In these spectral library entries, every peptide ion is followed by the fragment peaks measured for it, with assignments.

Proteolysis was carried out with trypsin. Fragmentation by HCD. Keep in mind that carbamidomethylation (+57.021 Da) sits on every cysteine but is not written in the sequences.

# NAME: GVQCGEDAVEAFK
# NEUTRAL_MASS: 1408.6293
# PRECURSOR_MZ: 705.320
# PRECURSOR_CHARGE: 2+
|Mass|int|annotation|
|---:|---:|---:|
|120.081|130|immonium F|
|122.081|44||
|129.066|47||
|129.102|377|a2|
|130.086|89|y1-NH3|
|133.043|70|immonium C(cam)|
|136.076|162||
|143.118|54||
|147.112|177|y1|
|157.097|129|b2|
|159.076|47||
|159.092|186||
|171.112|65||
|173.129|54||
|175.120|99||
|187.071|62||
|187.108|49||
|197.712|47||
|201.123|83||
|203.103|48||
|227.103|42||
|228.135|41||
|230.114|45||
|245.078|42||
|272.070|58||
|283.144|65||
|284.198|43||
|285.157|88|b3|
|294.180|89|y2|
|303.429|49||
|319.123|40||
|347.116|56||
|357.156|40||
|365.219|70|y3|
|494.259|93|y4|
|516.289|43||
|563.309|107||
|593.328|46|y5|
|614.350|56||
|615.361|57||
|618.271|238|y11-H2O(2+)|
|619.323|41||
|641.372|999||
|664.374|64|y6|
|672.836|50||
|687.335|49||
|696.322|94|precursor-H2O(2+)|
|775.402|40||
|779.394|118|y7|
|787.415|75||
|862.429|72||
|895.493|65||
|899.496|47||
|908.438|56|y8|
|931.528|44||
|950.466|49||
|961.495|53||
|965.458|225|y9|
|1054.462|48||
|1062.542|124||
|1125.477|207|y10|
|1126.501|87||
|1223.551|43||
|1236.515|75|y11-NH3|
ID confidence: secure

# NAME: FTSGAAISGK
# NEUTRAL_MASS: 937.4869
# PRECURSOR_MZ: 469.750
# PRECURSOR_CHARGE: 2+
|Mass|int|annotation|
|---:|---:|---:|
|120.081|999|immonium F|
|127.190|22||
|127.198|18||
|129.102|111|y1-H2O|
|130.086|20|y1-NH3|
|131.081|34||
|136.075|76||
|140.071|17||
|147.112|84|y1|
|158.093|19||
|159.077|25||
|159.091|90||
|170.060|34||
|171.076|17||
|173.128|16|int. IS-CO|
|175.119|27||
|176.107|601||
|177.104|22||
|186.091|63||
|197.720|43||
|198.088|26|int. SGA-H2O|
|201.123|24|int. IS|
|203.101|119||
|204.134|63|y2|
|216.097|63|int. SGA|
|221.128|691|a2|
|231.114|166|b2-H2O|
|233.128|17||
|246.128|27||
|249.123|207|b2|
|285.087|20||
|287.135|154|int. SGAA|
|291.131|16||
|291.166|354|y3|
|303.429|74||
|318.144|32|b3-H2O|
|336.683|17|y8-H2O(2+)|
|355.202|16||
|372.224|32||
|378.202|131||
|400.216|31||
|404.250|128|y4|
|413.173|20||
|460.733|23||
|475.288|136|y5|
|501.265|18||
|546.323|63|y6|
|549.264|24||
|579.312|31||
|603.344|224|y7|
|672.364|70|y8-H2O|
|687.322|17||
|690.377|967|y8|
|708.353|90||
|755.406|19||
|781.377|24||
|791.426|256|y9|
|801.406|70||
ID confidence: secure

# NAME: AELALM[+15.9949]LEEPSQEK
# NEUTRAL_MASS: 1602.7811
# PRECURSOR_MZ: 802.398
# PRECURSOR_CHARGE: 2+
|Mass|int|annotation|
|---:|---:|---:|
|120.081|106||
|126.926|51||
|129.102|197|y1-H2O|
|130.086|94|y1-NH3|
|136.076|119||
|147.113|125|y1|
|157.097|171|int. PS-CO|
|157.133|86|int. LA-CO|
|171.113|53||
|173.092|157|a2|
|180.102|99||
|185.092|147|int. PS|
|185.128|133|int. LA|
|197.128|45||
|201.087|607|b2|
|215.139|130|int. EL-CO|
|217.081|51||
|243.133|48|int. EL|
|248.159|46||
|261.126|113|int. LM[+15.9949]|
|276.157|47|y2|
|286.175|119|a3|
|303.437|67||
|314.134|62|int. EPS|
|314.170|566|b3|
|330.130|95||
|332.163|84|int. ALM[+15.9949]|
|357.212|79|a4|
|385.208|382|b4|
|401.167|153||
|442.192|98|int. EPSQ|
|445.247|104|int. LALM[+15.9949]|
|461.205|47||
|461.728|50||
|470.296|88|a5|
|498.289|93|b5|
|500.237|51||
|526.304|46||
|581.330|45|b6-CH4SO|
|588.298|999|y5|
|610.297|87|y10(2+)|
|645.330|117|b6|
|670.346|46||
|699.331|181|y6-H2O|
|717.338|268|y6|
|770.399|173|precursor-CH4SO(2+)|
|828.372|145|y7-H2O|
|846.379|487|y7|
|847.400|77||
|959.467|642|y8|
|1016.442|89||
|1032.556|104||
|1042.504|275|y9-CH4SO|
|1102.471|185||
|1103.468|365||
|1106.500|503|y9|
|1155.592|224|y10-CH4SO|
|1201.552|50||
|1202.532|155||
|1219.581|406|y10|
|1226.613|149||
|1290.625|196|y11|
|1317.559|126||
|1418.603|126||
ID confidence: secure

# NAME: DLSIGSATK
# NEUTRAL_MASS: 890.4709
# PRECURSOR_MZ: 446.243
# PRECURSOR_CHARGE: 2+
|Mass|int|annotation|
|---:|---:|---:|
|120.080|12||
|127.198|31||
|129.102|51|y1-H2O|
|132.102|12||
|141.102|30||
|147.077|13||
|147.112|45|y1|
|155.081|13||
|155.117|17||
|156.102|11||
|167.055|45||
|173.128|99||
|175.118|16||
|183.113|56||
|198.088|10||
|198.790|15||
|200.103|13||
|201.123|999|a2|
|208.952|18||
|219.133|16||
|227.006|12||
|229.118|184|b2|
|244.128|74||
|248.160|66|y2|
|252.134|82||
|281.160|10||
|298.139|65|b3-H2O|
|299.171|32||
|301.186|10|y3-H2O|
|303.381|40||
|316.151|44|b3|
|317.146|11|int. GSAT|
|319.196|48|y3|
|341.181|36||
|342.017|15||
|359.028|78||
|360.029|240||
|406.228|16|y4|
|463.250|278|y5|
|495.250|11||
|532.285|30||
|550.296|40||
|576.334|139|y6|
|577.269|14||
|592.310|56||
|645.354|50|y7-H2O|
|663.367|541|y7|
|690.371|11||
ID confidence: secure

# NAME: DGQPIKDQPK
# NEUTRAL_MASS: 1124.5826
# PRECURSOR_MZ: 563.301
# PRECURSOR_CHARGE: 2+
|Mass|int|annotation|
|---:|---:|---:|
|126.925|125||
|129.102|905|y1-H2O|
|130.086|93|y1-NH3|
|147.112|210|y1|
|157.097|158||
|171.077|42||
|172.072|67||
|173.056|141|b2|
|183.149|45||
|186.087|75||
|190.082|275||
|195.087|180||
|197.210|99||
|197.229|72||
|228.134|56||
|240.134|84||
|244.165|213|y2|
|248.160|175||
|258.143|82||
|283.106|50|b3-H2O|
|301.116|83|b3|
|327.165|51||
|355.197|74|y3-NH3|
|359.204|348||
|372.226|53|y3|
|385.219|142||
|413.246|494|y7(2+)|
|435.265|82||
|467.781|52||
|468.764|56|y8-NH3(2+)|
|476.776|59||
|485.788|504||
|490.782|66||
|505.783|165|y9(2+)|
|554.290|91|precursor-H2O(2+)|
|554.822|226||
|582.323|195|int. PIKDQ|
|615.343|164|y5|
|661.260|50||
|728.428|62|y6|
|766.390|54||
|782.495|82||
|817.417|64||
|825.484|999|y7|
|869.518|139||
|879.496|71||
|882.429|80|b8|
|930.506|91||
|970.567|228||
ID confidence: secure

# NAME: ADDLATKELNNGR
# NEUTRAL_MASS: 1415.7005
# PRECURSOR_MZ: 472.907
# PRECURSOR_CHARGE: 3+
|Mass|int|annotation|
|---:|---:|---:|
|120.081|109||
|129.102|997||
|130.086|93||
|136.076|595||
|141.066|562||
|147.113|211||
|157.133|145|int. LA-CO|
|159.077|514|a2|
|173.092|91|int. AT|
|173.128|107||
|175.119|236|y1|
|185.128|104|int. LA|
|185.165|377||
|187.071|615|b2|
|197.128|87||
|201.123|679|int. DL-CO|
|213.087|106||
|213.160|125||
|215.139|139||
|223.108|151||
|229.118|327|int. DL|
|230.113|104||
|230.150|197|int. TK|
|232.140|79|y2|
|240.133|78||
|260.197|115||
|300.155|95|int. DLA|
|302.098|665|b3|
|344.144|107|int. DDL|
|346.183|94|y3|
|369.177|160||
|387.188|87|a4|
|407.215|74|y7-NH3(2+)|
|415.181|77|b4|
|415.727|407|y7(2+)|
|430.231|80|int. ATKE|
|457.244|77|y8-H2O(2+)|
|460.226|400|y4|
|466.252|473|y8(2+)|
|492.764|167|y9-H2O(2+)|
|501.770|751|y9(2+)|
|558.313|356|y10(2+)|
|573.311|545|y5|
|594.816|128||
|606.822|108|y11-H2O(2+)|
|607.313|107|y11-NH3(2+)|
|615.825|579|y11(2+)|
|617.295|77||
|650.328|87||
|659.336|134||
|664.336|118|y12-H2O(2+)|
|664.827|103|y12-NH3(2+)|
|673.339|358|y12(2+)|
|684.334|91||
|695.373|235||
|702.353|999|y6|
|717.373|119||
|730.336|83||
|731.340|281||
|747.363|129||
|782.403|270||
|830.447|405|y7|
|931.496|321|y8|
|1002.530|123|y9|
ID confidence: secure